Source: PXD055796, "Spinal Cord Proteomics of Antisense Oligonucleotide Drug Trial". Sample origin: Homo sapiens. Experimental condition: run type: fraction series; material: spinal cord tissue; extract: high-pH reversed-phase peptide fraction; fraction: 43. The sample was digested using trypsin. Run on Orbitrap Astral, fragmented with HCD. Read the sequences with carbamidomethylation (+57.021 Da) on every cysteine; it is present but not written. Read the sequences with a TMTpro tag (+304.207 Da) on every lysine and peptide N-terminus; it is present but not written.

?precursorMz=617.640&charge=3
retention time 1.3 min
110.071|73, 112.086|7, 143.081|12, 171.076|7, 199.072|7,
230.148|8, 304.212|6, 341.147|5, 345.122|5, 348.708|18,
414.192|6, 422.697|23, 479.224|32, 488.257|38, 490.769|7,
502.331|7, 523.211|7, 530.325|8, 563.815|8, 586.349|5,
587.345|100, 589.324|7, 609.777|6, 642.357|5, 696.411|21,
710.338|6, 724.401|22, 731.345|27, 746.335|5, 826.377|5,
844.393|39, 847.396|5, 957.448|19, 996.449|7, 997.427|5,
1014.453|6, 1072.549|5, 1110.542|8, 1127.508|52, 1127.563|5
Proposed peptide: GPAGHP[Oxidation]GP[Oxidation]P[Oxidation]GADGAQGR
Confidence in the match: high
Theoretical neutral mass: 1849.8992 Da
Intensity explained: 81%
Precursor neutral mass: 1849.898 Da
Order not shown by the fragments: G1-A3, G10-D12, G13-R17
Matched peaks: Imm-H at 110.071 | Imm-R-17 at 112.086 | P[Oxidation]G-28 internal at 143.081 | P[Oxidation]G internal at 171.076 | GP[Oxidation]P[Oxidation]G internal at 341.147 | y9-17^2 at 414.192 | y9^2 at 422.697 | y10^2 at 479.224 | y5 at 488.257 | a3 at 502.331 | b3 at 530.325 | b4 at 587.345 | a5 at 696.411 | b5 at 724.401 | y8 at 731.345 | y9-18 at 826.377 | y9 at 844.393 | y10 at 957.448 | y11-18 at 996.449 | y11-17 at 997.427 | y11 at 1014.453 | y12 at 1127.508